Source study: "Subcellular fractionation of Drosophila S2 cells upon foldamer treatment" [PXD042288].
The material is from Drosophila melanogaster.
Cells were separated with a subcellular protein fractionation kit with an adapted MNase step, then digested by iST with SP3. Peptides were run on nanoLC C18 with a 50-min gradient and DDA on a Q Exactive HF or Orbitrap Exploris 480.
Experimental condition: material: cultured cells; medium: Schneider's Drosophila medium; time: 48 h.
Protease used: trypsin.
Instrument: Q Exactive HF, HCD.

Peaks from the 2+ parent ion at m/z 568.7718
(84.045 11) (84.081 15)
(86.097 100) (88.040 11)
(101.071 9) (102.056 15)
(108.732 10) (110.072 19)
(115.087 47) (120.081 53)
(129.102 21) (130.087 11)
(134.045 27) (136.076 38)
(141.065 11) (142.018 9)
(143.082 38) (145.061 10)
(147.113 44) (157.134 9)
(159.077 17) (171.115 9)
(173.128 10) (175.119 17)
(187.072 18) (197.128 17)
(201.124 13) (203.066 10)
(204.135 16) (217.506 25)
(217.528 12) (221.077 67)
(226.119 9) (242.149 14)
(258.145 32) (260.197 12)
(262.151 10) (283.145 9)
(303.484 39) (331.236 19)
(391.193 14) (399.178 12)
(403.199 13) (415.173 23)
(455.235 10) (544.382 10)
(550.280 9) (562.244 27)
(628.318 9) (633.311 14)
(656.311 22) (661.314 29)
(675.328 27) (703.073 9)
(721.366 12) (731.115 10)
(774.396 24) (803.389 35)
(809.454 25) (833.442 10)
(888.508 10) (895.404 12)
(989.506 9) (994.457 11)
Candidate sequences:
  AAVYNHFISD	99%
Modified residues: none; Error: -0.7 ppm; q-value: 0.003
Peak assignments: imm. L/I = 86.097; imm. D = 88.040; imm. H = 110.072; a2 = 115.087; imm. F = 120.081; y1 = 134.045; imm. Y = 136.076; b2 = 143.082; y2-H2O = 203.066; y2 = 221.077; b3 = 242.149; internal-NHF = 399.178; internal-YNH = 415.173; internal-YNHF = 562.244; a6 = 628.318; b6 = 656.311; b7 = 803.389; y7 = 895.404; y8 = 994.457